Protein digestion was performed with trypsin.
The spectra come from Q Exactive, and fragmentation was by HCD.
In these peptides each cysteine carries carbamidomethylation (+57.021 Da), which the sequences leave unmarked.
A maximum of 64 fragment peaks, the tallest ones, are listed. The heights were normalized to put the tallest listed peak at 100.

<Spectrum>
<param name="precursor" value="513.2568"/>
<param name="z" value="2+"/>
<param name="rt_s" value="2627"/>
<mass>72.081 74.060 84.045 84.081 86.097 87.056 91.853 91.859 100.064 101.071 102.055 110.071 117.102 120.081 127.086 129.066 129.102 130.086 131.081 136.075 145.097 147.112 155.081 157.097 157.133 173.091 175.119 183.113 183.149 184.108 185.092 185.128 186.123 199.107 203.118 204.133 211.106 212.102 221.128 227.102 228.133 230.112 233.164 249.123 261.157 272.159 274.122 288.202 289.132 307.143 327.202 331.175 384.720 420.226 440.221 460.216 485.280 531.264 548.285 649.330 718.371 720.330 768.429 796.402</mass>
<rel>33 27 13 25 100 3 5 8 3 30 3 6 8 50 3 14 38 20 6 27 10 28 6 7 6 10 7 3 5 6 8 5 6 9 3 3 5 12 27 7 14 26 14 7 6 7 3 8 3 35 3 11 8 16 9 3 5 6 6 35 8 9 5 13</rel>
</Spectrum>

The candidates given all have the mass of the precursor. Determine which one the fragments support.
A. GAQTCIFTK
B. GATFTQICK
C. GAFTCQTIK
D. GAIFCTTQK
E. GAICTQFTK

Option: B; peptide: GATFTQICK.

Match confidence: 99%
Assignments: 147.112 is y1, 307.143 is y2, 420.226 is y3, 548.285 is y4, 649.330 is y5, 796.402 is y6, 129.066 is b2, 230.112 is b3, 129.102 is y1-H2O, 130.086 is y1-NH3, 289.132 is y2-H2O, 440.221 is y7-H2O(2+), 212.102 is b3-H2O, 460.216 is b5-H2O, 101.071 is a2, 145.097 is int AT-CO, 155.081 is int AT-H2O, 173.091 is int AT, 221.128 is int TF-CO, 249.123 is int TF, 274.122 is int IC, 74.060 is immonium T, 84.045 is immonium Q-NH3, 84.081 is immonium K-NH3, 86.097 is immonium L/I, 120.081 is immonium F